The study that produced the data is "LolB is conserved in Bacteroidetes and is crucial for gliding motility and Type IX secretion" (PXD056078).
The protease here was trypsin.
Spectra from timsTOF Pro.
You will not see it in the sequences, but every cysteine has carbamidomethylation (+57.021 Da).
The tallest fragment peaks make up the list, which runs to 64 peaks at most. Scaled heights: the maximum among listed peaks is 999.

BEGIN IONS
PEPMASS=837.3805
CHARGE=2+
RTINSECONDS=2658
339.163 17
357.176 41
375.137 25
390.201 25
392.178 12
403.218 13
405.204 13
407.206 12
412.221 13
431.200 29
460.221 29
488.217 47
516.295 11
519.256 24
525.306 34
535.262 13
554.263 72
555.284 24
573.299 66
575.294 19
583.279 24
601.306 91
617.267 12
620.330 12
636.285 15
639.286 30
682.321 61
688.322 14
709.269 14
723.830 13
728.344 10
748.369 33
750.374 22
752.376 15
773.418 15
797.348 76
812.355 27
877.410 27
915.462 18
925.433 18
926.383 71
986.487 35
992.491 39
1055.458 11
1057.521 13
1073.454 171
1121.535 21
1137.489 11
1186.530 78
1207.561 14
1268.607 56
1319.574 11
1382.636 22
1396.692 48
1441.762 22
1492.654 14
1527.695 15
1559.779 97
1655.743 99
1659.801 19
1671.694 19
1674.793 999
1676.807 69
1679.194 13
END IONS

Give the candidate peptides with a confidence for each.
GLGEMIFEDYETNR (prob. 99%)

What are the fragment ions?
339.16 -> b4-H2O, 357.18 -> b4, 390.20 -> int. IFE, 460.22 -> a5, 488.22 -> b5, 519.26 -> y4, 601.31 -> b6, 682.32 -> y5, 748.37 -> b7, 797.35 -> y6, 877.41 -> b8, 926.38 -> y7, 1073.45 -> y8, 1137.49 -> b10-H2O, 1186.53 -> y9
Further peaks fit a co-eluting peptide: DYKFEELMEITEK [z=2] - 554.26 -> b4, 750.37 -> y6, 925.43 -> b7, 992.49 -> y8, 1121.54 -> y9, 1268.61 -> y10